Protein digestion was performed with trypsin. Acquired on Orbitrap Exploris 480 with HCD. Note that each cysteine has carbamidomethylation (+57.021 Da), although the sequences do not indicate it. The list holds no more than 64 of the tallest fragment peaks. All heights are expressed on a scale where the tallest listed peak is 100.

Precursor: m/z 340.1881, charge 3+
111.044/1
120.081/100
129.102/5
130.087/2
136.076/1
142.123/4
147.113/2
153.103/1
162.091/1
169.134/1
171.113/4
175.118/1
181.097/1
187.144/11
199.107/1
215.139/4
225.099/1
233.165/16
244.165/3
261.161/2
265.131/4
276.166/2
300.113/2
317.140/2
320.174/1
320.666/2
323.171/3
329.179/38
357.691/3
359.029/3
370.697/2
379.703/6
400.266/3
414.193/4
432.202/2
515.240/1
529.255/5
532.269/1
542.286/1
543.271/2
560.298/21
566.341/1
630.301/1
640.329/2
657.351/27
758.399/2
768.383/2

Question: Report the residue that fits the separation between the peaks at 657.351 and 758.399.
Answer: The difference is 101.048, which corresponds to threonine (T), residue mass 101.048.

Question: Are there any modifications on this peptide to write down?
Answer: No modifications to list.

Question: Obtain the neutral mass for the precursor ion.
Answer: The neutral mass is 1017.542 Da, from (m/z − 1.00728) × 3.

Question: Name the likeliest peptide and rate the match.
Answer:
1) FITPCRPK | secure, 99%

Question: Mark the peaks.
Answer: 120.08 imm. F | 129.10 y1-H2O | 130.09 y1-NH3 | 147.11 y1 | 171.11 int TP-CO | 181.10 int TP-H2O | 187.14 int IT-CO | 199.11 int TP | 215.14 int IT | 233.17 a2 | 244.17 y2 | 261.16 b2 | 317.14 int CR | 320.67 y5-NH3^2 | 329.18 y5^2 | 370.70 y6-H2O^2 | 379.70 y6^2 | 400.27 y3 | 414.19 int PCR | 515.24 int TPCR | 542.29 y4-H2O | 543.27 y4-NH3 | 560.30 y4 | 640.33 y5-NH3 | 657.35 y5 | 758.40 y6

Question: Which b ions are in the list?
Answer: b2.

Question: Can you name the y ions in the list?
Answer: y1, y2, y3, y4, y5 and y6.